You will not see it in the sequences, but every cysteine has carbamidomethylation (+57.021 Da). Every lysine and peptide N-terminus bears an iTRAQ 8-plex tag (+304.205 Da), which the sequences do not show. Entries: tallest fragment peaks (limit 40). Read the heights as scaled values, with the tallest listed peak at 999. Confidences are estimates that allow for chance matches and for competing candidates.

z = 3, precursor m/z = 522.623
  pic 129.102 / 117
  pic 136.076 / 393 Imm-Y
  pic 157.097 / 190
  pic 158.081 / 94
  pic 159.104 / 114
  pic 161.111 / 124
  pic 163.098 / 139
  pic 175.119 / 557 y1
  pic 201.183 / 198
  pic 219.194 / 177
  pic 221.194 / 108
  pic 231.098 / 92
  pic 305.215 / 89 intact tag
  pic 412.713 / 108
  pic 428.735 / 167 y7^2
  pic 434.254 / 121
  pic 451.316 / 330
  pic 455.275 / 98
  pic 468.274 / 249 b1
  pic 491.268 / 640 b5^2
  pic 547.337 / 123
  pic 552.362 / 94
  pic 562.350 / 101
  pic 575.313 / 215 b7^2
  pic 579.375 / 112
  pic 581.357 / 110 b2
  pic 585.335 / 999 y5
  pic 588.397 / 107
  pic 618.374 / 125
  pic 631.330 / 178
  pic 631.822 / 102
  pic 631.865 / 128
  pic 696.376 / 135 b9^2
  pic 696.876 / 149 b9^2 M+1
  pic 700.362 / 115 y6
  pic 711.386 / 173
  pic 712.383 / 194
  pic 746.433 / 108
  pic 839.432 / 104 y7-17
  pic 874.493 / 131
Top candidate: YIERDPALER - 99%
Chemical formula: C62[13C]7H112N19[15N]O21
Matched intensity: 52%
Order not shown by the fragments: P6-A7, L8-E9

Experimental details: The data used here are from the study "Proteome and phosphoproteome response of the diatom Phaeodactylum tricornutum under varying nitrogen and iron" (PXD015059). Organism: Phaeodactylum tricornutum. Instrument | LTQ Orbitrap Velos.